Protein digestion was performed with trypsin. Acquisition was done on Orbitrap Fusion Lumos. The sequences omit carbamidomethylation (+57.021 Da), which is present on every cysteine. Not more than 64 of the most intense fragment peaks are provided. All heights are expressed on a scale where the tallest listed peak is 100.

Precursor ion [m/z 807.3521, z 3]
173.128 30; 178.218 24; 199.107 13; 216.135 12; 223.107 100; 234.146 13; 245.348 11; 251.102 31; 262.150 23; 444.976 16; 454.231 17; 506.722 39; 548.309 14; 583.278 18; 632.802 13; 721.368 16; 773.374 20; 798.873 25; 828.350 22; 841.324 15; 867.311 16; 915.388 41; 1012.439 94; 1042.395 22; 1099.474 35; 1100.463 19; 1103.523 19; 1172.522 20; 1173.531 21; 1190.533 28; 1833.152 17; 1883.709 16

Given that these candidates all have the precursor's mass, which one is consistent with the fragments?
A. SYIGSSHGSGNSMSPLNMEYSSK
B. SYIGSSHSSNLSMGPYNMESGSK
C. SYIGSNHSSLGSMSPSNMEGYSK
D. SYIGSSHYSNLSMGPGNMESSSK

Chosen: C (SYIGSNHSSLGSMSPSNMEGYSK). Per candidate, the matched b and y ions number 2 for A, 5 for B, 12 for C and 2 for D.

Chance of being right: 99%
Annotated peaks:
234.146,y2+
199.107,y3++
454.231,y4+
583.278,y5+
828.350,y7+
915.388,y8+
1012.439,y9+
506.722,y9++
1099.474,y10+
251.102,b2+
1103.523,b11+
1190.533,b12+
216.135,y2-H2O+
1172.522,b12-H2O+
1173.531,b12-NH3+
223.107,a2+